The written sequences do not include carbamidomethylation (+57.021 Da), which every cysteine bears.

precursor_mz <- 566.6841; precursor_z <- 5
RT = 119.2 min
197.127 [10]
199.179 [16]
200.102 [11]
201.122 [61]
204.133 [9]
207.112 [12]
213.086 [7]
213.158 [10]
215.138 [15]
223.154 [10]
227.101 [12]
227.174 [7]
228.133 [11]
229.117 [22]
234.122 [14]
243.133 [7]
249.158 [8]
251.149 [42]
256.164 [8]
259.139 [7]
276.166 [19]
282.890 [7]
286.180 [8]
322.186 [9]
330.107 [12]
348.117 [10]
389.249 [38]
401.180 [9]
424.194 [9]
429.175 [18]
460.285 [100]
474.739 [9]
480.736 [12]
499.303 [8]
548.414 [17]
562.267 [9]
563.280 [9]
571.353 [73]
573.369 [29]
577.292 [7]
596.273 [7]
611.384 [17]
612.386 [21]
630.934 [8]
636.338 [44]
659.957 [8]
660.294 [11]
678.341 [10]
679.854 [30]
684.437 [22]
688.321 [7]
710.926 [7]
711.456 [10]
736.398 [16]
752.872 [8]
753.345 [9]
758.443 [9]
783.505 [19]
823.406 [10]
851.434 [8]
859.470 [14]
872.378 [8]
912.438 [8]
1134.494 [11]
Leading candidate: LHAQFPEHYPDNNHKPEMAIALTR, 90%
Molecular formula: C126H189N37O36S | Mass error: +0.9 ppm | Bond coverage: 9 of 23 | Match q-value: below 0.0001 | Source protein: Mannose-6-phosphate isomerase (MPI, A0A671X7M3) | Observed mass: 2828.384 Da
Annotated peaks: a2 223.154 | b2 251.149 | internal AIA 256.164 | y2-NH3 259.139 | y2 276.166 | b3 322.186 | y3 389.249 | internal PEMA 429.175 | y4 460.285 | b8++ 480.736 | b9++ 562.267 | precursor-NH3^5 563.280 | y5 573.369 | b7 823.406

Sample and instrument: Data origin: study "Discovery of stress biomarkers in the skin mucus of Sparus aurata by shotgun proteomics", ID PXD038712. The origin of the sample is Sparus aurata. Sample details: material: skin mucus; treatment: hypoxia. Peptides were generated by digestion with trypsin. The experiment used Q Exactive as its mass spectrometer.